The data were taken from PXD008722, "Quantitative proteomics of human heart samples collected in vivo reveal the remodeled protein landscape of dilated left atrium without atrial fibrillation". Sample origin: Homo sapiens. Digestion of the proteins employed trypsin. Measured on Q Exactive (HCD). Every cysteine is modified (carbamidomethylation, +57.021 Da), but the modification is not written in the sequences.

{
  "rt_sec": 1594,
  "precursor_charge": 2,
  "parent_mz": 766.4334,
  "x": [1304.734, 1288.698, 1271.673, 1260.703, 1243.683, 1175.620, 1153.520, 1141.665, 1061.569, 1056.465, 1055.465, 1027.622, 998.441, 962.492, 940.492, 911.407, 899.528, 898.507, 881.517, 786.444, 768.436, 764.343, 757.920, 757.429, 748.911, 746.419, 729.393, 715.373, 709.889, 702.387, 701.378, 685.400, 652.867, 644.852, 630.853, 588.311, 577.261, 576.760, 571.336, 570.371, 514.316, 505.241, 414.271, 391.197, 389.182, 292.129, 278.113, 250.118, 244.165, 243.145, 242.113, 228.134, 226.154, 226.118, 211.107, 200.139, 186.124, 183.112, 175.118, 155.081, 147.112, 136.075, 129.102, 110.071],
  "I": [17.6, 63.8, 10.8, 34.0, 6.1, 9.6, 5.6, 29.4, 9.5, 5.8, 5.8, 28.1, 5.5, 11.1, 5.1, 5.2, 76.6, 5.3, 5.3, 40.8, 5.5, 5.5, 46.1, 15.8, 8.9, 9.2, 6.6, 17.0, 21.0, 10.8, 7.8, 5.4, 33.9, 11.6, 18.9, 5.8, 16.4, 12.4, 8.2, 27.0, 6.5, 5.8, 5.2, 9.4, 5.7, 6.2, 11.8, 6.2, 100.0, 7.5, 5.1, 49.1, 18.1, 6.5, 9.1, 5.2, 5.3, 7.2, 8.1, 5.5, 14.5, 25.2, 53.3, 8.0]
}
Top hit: LNYNKLTDRGLPK
Probability: 0.99
Mods: none; Theoretical neutral mass: 1530.8518 Da; Share of listed intensity explained: 81%; Cleavages seen: 12 of 12; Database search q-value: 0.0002; Measured neutral mass: 1530.852 Da; Residues the ladder does not order: none
Assignments:
129.10,y1-H2O
136.08,imm. Y
147.11,y1
200.14,a2
211.11,b2-NH3
226.15,y2-H2O
228.13,b2
243.15,internal-NK
244.17,y2
250.12,internal-NY-CO
278.11,internal-NY
391.20,b3
414.27,y4
505.24,b4
514.32,y9²⁺
570.37,y5
571.34,y10²⁺
588.31,b10²⁺
644.85,b11²⁺
652.87,y11²⁺
685.40,y6
701.38,y12-NH3²⁺
709.89,y12²⁺
729.39,b6-NH3
746.42,b6
757.43,p-H2O²⁺
757.92,p-NH3²⁺
768.44,y7-H2O
786.44,y7
881.52,y8-H2O
899.53,y8
962.49,b8
1027.62,y9
1141.67,y10
1175.62,b10
1260.70,a11
1271.67,b11-NH3
1288.70,b11
1304.73,y11